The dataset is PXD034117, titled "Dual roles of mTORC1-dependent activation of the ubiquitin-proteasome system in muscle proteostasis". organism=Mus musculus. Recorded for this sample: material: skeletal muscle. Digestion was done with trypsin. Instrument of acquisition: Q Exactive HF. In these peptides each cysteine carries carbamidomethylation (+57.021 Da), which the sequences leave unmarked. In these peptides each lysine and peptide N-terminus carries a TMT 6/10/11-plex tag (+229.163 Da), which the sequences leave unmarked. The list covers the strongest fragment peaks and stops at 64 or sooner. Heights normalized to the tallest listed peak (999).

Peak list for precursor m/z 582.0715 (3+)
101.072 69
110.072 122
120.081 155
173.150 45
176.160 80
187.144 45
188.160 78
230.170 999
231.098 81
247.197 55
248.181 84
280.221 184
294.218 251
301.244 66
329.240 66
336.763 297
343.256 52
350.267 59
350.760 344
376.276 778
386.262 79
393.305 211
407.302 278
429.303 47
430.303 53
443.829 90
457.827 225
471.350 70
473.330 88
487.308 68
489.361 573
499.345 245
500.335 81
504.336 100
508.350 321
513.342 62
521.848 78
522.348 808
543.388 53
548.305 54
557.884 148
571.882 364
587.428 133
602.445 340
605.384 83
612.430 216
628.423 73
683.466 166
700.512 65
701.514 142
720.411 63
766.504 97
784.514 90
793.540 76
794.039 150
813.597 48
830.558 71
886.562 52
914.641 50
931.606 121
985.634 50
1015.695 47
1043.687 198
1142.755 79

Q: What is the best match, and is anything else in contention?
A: KLLTEVILK (0.99)

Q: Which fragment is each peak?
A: 230.170 cleaved tag, 231.098 internal TE, 294.218 b1++, 350.760 b2++, 376.276 y1, 407.302 b3++, 457.827 b4++, 471.350 y2-H2O, 489.361 y2, 513.342 b5-H2O++, 522.348 b5++, 571.882 b6++, 587.428 b1, 602.445 y3, 628.423 b7++, 700.512 b2, 701.514 y4, 813.597 b3, 830.558 y5, 914.641 b4, 931.606 y6, 1015.695 a5, 1043.687 b5, 1142.755 b6

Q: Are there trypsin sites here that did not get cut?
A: Number missed: 1, directly after K1.